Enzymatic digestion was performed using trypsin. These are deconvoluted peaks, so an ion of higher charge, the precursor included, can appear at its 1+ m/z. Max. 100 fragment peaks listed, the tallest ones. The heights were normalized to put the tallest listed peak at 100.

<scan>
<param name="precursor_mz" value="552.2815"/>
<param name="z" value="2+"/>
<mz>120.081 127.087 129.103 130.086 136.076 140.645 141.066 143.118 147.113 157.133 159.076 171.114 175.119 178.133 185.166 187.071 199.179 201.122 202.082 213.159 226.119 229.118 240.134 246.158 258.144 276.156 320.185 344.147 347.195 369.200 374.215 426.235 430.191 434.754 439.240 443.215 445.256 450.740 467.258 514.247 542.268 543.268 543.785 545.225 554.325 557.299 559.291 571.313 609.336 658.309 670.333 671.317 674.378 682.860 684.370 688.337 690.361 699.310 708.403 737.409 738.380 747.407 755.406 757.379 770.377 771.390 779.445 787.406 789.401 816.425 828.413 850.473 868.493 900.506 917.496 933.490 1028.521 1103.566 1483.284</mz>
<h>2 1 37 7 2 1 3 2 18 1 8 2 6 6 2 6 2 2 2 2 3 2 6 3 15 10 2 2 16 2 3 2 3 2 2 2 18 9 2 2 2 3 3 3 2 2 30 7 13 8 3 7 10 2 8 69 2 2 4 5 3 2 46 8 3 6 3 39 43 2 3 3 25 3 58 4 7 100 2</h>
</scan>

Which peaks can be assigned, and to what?
129.103: y1-H2O | 130.086: y1-NH3 | 147.113: y1 | 159.076: a2 | 187.071: b2 | 258.144: y2-H2O | 276.156: y2 | 344.147: internal DDL | 347.195: y3 | 430.191: b4 | 443.215: internal DDLV | 450.740: y8-NH3^2+ | 543.268: prec-H2O^2+ | 545.225: b5 | 658.309: b6 | 674.378: y6 | 757.379: b7 | 771.390: y7-H2O | 789.401: y7 | 828.413: b8 | 917.496: y8 | 1028.521: y9-H2O | 1103.566: prec

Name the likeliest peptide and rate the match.
GEKDDLVAEK
Estimated probability: 0.99
Alternative assignments: none

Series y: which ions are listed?
y1, y2, y3, y6, y7 and y8.

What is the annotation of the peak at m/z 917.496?
At m/z 917.496 the ion is y8, which denotes the last 8 residues (KDDLVAEK), charge 1+.

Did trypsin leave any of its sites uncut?
1 (after K3).